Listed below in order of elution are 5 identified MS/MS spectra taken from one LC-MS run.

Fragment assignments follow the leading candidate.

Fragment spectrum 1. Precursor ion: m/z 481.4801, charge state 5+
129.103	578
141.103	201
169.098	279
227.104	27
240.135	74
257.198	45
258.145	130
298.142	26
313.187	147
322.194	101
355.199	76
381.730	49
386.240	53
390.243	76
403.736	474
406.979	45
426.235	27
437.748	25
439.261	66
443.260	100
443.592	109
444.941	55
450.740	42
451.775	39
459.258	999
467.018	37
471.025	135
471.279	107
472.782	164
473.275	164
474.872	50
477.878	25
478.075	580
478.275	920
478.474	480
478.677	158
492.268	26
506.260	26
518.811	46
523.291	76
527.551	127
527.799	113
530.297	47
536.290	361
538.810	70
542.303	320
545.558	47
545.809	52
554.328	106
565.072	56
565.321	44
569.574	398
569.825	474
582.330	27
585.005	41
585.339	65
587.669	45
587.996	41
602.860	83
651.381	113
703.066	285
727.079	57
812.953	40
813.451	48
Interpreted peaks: 258.145 (y3), 386.240 (y4), 322.194 (y6++), 536.290 (y10++), 443.260 (y12+++), 812.953 (y15++), 542.303 (y15+++), 585.005 (y16+++), 703.066 (y19+++), 523.291 (b5), 651.381 (b6), 390.243 (b7++), 538.810 (b10++), 602.860 (b11++), 444.941 (b12+++), 587.669 (b16+++), 240.135 (y3-H2O), 313.187 (y6-H2O++), 506.260 (b5-NH3), 381.730 (b7-NH3++), 530.297 (b10-NH3++), 477.878 (precursor-H2O^5), 478.075 (precursor-NH3^5), 298.142 (internal APE), 355.199 (internal PEK), 426.235 (internal APEK), 554.328 (internal PAEKK), 443.592 (y12+++ isotope), 478.275 (precursor-NH3^5 isotope), 478.474 (precursor-NH3^5 2nd isotope), 478.677 (precursor-NH3^5 3rd isotope), 585.339 (y16+++ isotope), 813.451 (y15++ isotope)
What it could be:
1. KPAPEKKPAEKKPTTEEKKPAA, highly likely, 90%
Chemical formula: C107H183N29O33; Backbone bonds with an ion: 10 of 21; Order not shown by the fragments: K1-A3, P4-E5, P8-E10, P13-E16, E17-K18, P20-A22

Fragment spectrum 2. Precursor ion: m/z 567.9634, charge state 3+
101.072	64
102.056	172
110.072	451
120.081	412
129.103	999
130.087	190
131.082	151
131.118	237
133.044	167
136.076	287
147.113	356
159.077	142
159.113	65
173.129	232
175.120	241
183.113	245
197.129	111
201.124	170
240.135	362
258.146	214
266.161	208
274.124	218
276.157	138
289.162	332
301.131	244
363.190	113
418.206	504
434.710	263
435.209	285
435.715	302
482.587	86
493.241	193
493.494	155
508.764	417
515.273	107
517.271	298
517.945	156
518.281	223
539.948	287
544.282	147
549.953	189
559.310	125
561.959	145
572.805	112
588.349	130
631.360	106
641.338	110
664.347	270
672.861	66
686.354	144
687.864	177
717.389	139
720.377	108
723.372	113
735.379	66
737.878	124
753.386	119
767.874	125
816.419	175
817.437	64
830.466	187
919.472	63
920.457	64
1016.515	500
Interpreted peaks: 175.120 (y1), 289.162 (y3), 418.206 (y4), 517.271 (y5), 664.347 (y6), 735.379 (y7), 919.472 (y9), 1016.515 (y10), 508.764 (y10++), 572.805 (y11++), 641.338 (y12++), 515.273 (y14+++), 544.282 (y15+++), 159.077 (b2), 258.146 (b3), 686.354 (b6), 240.135 (b3-H2O), 131.082 (a2), 561.959 (precursor-H2O+++), 102.056 (immonium E), 110.072 (immonium H), 120.081 (immonium F), 136.076 (immonium Y)
What it could be:
1. ASVYHKPPSAFVEGGR, almost certain, 99%
Chemical formula: C77H116N22O22; Backbone bonds with an ion: 13 of 15; Order not shown by the fragments: P8-S9

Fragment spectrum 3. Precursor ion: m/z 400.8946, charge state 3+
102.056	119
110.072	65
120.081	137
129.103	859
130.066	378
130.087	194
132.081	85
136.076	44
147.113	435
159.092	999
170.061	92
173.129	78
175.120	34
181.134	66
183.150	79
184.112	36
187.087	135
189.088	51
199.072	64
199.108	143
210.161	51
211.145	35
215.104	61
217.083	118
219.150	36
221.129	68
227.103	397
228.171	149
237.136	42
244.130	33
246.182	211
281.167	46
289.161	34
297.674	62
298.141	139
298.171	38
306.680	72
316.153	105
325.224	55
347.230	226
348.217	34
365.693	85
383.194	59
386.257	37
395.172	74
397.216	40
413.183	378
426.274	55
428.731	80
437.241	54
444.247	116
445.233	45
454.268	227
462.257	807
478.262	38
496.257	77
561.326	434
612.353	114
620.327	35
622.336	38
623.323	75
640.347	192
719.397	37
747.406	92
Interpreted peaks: 147.113 (y1), 246.182 (y2), 347.230 (y3), 462.257 (y4), 561.326 (y5), 281.167 (y5++), 747.406 (y6), 228.171 (b2), 325.224 (b3), 454.268 (b4), 640.347 (b5), 129.103 (y1-H2O), 130.087 (y1-NH3), 444.247 (y4-H2O), 445.233 (y4-NH3), 365.693 (y6-NH3++), 210.161 (b2-H2O), 211.145 (b2-NH3), 437.241 (b4-NH3), 622.336 (b5-H2O), 623.323 (b5-NH3), 426.274 (a4), 612.353 (a5), 189.088 (internal DT-CO), 199.072 (internal DT-H2O), 199.108 (internal PE-CO), 215.104 (internal VD), 217.083 (internal DT), 227.103 (internal PE), 298.141 (internal VDT-H2O), 316.153 (internal VDT), 395.172 (internal PEW-H2O), 413.183 (internal PEW), 102.056 (immonium E), 159.092 (immonium W)
What it could be:
1. KVPEWVDTVK, almost certain, 99%
Chemical formula: C56H89N13O16; Backbone bonds with an ion: 8 of 9; Order not shown by the fragments: K1-V2

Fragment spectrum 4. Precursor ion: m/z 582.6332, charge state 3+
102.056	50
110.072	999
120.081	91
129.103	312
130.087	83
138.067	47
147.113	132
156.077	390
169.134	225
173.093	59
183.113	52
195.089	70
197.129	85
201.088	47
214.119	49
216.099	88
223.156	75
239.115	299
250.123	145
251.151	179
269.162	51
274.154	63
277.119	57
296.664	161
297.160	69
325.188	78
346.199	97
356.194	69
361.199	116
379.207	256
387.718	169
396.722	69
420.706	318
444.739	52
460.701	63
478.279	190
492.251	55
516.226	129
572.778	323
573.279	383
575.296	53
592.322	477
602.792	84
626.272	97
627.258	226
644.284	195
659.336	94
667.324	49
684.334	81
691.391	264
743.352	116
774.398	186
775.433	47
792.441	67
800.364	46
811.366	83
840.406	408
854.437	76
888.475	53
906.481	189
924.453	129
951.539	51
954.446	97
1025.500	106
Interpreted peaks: 156.077 (y1), 269.162 (y2), 356.194 (y3), 516.226 (y4), 644.284 (y5), 743.352 (y6), 840.406 (y7), 420.706 (y7++), 954.446 (y8), 251.151 (b2), 379.207 (b3), 478.279 (b4), 592.322 (b5), 296.664 (b5++), 691.391 (b6), 346.199 (b6++), 792.441 (b7), 396.722 (b7++), 906.481 (b8), 138.067 (y1-H2O), 626.272 (y5-H2O), 627.258 (y5-NH3), 361.199 (b3-H2O), 575.296 (b5-NH3), 387.718 (b7-H2O++), 888.475 (b8-H2O), 444.739 (b8-H2O++), 223.156 (a2), 169.134 (internal PV-CO), 197.129 (internal PV), 214.119 (internal VN), 216.099 (internal TN), 325.188 (internal PVQ), 110.072 (immonium H)
What it could be:
1. HLQVNVTNPVQC(cam)SLH, almost certain, 99%
Chemical formula: C74H120N24O23S; Backbone bonds with an ion: 13 of 14; Order not shown by the fragments: H1-L2

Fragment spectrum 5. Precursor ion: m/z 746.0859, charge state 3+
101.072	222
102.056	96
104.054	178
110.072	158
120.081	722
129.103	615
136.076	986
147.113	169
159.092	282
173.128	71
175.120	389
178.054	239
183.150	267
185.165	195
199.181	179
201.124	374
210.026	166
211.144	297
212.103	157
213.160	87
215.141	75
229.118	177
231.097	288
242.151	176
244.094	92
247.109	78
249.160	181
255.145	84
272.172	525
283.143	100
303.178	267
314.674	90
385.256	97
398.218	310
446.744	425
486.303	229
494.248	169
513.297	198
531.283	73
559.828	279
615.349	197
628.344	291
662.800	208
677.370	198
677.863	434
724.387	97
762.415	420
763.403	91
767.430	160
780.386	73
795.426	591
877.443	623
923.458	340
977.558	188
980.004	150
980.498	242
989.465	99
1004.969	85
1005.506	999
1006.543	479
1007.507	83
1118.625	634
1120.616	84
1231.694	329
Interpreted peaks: 175.120 (y1), 272.172 (y2), 385.256 (y3), 486.303 (y4), 615.349 (y5), 762.415 (y6), 877.443 (y7), 1005.506 (y8), 513.297 (b4), 724.387 (b6), 795.426 (b7), 398.218 (b7++), 446.744 (b8++), 559.828 (b10++), 255.145 (y2-NH3), 494.248 (y8-H2O++), 767.430 (a7), 1118.625 (precursor++), 183.150 (internal PI-CO), 211.144 (internal PI), 212.103 (internal PN), 215.141 (internal TL), 231.097 (internal ET), 242.151 (internal IQ), 244.094 (internal QD), 283.143 (internal PNA), 101.072 (immonium Q), 102.056 (immonium E), 120.081 (immonium F), 159.092 (immonium W)
What it could be:
1. RIGWPNAPILIQDFETLPR, almost certain, 99%
Chemical formula: C104H162N28O27; Backbone bonds with an ion: 13 of 18; Order not shown by the fragments: R1-W4, P5-N6

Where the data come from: This sample is of Homo sapiens origin. Sample conditions: strain: HUVEC; material: endothelial cell lysate immunoprecipitate; treatment: untreated; time: 0 min; extract: control IP (mouse IgG); method: nanoLC-MS/MS Q Exactive, label-free DDA. Frag. method: HCD.